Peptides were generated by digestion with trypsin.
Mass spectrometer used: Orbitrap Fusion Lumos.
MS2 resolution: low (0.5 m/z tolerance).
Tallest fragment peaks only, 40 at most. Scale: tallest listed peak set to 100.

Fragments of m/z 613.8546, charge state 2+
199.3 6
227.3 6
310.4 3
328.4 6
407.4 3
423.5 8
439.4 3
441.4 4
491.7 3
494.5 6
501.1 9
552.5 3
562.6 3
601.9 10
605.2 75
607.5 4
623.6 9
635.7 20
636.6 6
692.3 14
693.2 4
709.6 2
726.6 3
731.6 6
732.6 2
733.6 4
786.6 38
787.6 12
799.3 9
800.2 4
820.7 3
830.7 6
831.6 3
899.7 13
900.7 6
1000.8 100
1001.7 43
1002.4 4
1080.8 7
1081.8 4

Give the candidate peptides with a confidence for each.
LITLYESFIK - 99%

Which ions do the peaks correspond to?
a2 = 199.3 | b2 = 227.3 | b3-18 = 310.4 | b3 = 328.4 | y3 = 407.4 | b4-18 = 423.5 | b4 = 441.4 | y4 = 494.5 | y8^2+ = 501.1 | precursor-18^2+ = 605.2 | y5 = 623.6 | b6 = 733.6 | y6 = 786.6 | y6 isotope = 787.6 | b7 = 820.7 | y7 = 899.7 | y7 isotope = 900.7 | y8 = 1000.8 | y8 isotope = 1001.7 | b9 = 1080.8 | b9 isotope = 1081.8

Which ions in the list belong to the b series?
b2, b3, b4, b6, b7 and b9.

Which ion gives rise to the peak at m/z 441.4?
You are looking at b4 at m/z 441.4, which corresponds to the first 4 residues (LITL), charge 1+.

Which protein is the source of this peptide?
phosphopyruvate hydratase (SELMODRAFT_120189, D8SMH9), residues 285 to 294; the same sequence is also encoded elsewhere (other genes: 1).

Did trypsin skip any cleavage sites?
No missed sites.